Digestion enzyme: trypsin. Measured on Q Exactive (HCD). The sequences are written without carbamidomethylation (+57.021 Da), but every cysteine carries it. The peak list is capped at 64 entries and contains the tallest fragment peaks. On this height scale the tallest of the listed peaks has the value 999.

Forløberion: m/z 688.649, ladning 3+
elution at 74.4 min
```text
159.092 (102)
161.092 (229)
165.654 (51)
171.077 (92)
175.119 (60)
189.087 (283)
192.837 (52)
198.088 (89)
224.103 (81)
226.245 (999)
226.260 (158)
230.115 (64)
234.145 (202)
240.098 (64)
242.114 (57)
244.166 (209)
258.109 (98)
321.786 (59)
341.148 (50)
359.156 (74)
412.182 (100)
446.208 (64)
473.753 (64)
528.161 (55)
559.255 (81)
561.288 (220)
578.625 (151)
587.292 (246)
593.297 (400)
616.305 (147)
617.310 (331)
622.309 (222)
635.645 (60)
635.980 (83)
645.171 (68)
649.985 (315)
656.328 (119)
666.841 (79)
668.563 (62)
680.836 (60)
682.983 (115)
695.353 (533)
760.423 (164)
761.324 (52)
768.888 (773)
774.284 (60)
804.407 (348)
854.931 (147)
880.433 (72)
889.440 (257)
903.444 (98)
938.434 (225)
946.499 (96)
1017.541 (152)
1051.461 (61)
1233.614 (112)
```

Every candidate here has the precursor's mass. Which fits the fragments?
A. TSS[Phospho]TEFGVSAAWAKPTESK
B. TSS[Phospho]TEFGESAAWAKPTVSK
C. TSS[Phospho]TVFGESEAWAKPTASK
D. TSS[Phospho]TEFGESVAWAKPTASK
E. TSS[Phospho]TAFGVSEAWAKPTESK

Selected: E, TSS[Phospho]TAFGVSEAWAKPTESK. Compare the matched b and y ions: 10 for A, 5 for B, 5 for C, 5 for D and 15 for E.

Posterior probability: 95%
Peak labels: imm(W) at 159.092 | a_2 at 161.092 | b_2-H2O at 171.077 | b_2 at 189.087 | y_2 at 234.145 | b_3-H3PO4 at 258.109 | b_4-H3PO4 at 359.156 | y_8++ at 473.753 | y_5 at 561.288 | y_11++ at 617.310 | y_12++ at 666.841 | y_13++ at 695.353 | y_7 at 760.423 | y_14++ at 768.888 | y_15++ at 804.407 | y_16++ at 854.931 | y_17-H3PO4++ at 889.440 | y_17++ at 938.434 | y_8 at 946.499 | y_9 at 1017.541 | y_11 at 1233.614